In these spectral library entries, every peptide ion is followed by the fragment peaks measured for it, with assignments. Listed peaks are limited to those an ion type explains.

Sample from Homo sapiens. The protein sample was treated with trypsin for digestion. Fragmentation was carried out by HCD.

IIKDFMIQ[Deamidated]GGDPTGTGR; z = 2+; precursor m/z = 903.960
175.119 2 y1+
185.091 4 int. DP-CO
199.180 7 a2+
213.087 19 int. DP
227.176 3 b2+
232.140 5 y2+
244.129 3 int. KD
333.188 2 y3+
355.271 1 b3+
357.214 2 int. IKD
390.209 6 y4+
391.200 3 int. KDF
394.145 3 int. DFM
465.198 39 y10-NH3++
470.298 13 b4+
507.227 3 int. DFMI
522.238 5 int. KDFM
570.301 2 y6-H2O+
588.311 100 y6+
617.369 7 b5+
748.405 12 b6+
760.359 7 y8+
790.873 14 y15++
817.380 34 y9+
861.491 13 b7+
894.945 3 parent-H2O++
895.450 5 parent-NH3++
928.408 4 y10-H2O+
946.423 30 y10+
990.537 10 b8+
1047.553 4 b9+
1059.508 21 y11+
1190.546 13 y12+
1219.605 26 b11+
1337.625 9 y13+
1452.644 10 y14+
1580.724 2 y15+
Probability: 99%

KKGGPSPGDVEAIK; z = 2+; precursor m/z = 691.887
129.103 100 y1-H2O+
130.087 38 y1-NH3+
147.113 86 y1+
229.118 6 int. VE
240.171 7 b2-NH3+
242.187 4 y2-H2O+
257.197 33 b2+
260.197 33 y2+
270.109 7 int. PGD
314.219 9 b3+
331.234 29 y3+
371.241 10 b4+
460.279 10 y4+
555.326 13 b6+
559.346 32 y5+
569.254 7 int. PGDVEA
824.428 25 b9+
828.449 27 y8+
915.474 3 y9+
923.495 8 b10+
1012.525 17 y10+
1052.532 20 b11+
1069.555 13 y11+
1108.569 7 y12-H2O+
1123.576 40 b12+
1126.576 78 y12+
1236.658 38 b13+
1254.668 9 y13+
Probability: 99%

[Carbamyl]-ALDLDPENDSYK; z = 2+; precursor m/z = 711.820
115.051 30 b1+
129.103 14 y1-H2O+
130.087 5 y1-NH3+
136.076 31 imm Y
147.113 17 y1+
199.109 4 int. PE-CO
200.140 6 a2+
201.124 19 int. LD-CO
227.104 4 int. PE
228.135 23 b2+
229.119 18 int. LD
310.178 3 y2+
343.161 40 b3+
344.145 3 int. DLD
397.210 4 y3+
456.174 5 int. DPEN
457.232 12 int. LDLD
626.283 11 y5+
852.376 100 y7+
967.402 36 y8+
1062.483 4 y9-H2O+
1063.495 5 y9-H2O+ M+1
1080.489 6 y9+
1195.519 13 y10+
Probability: 90%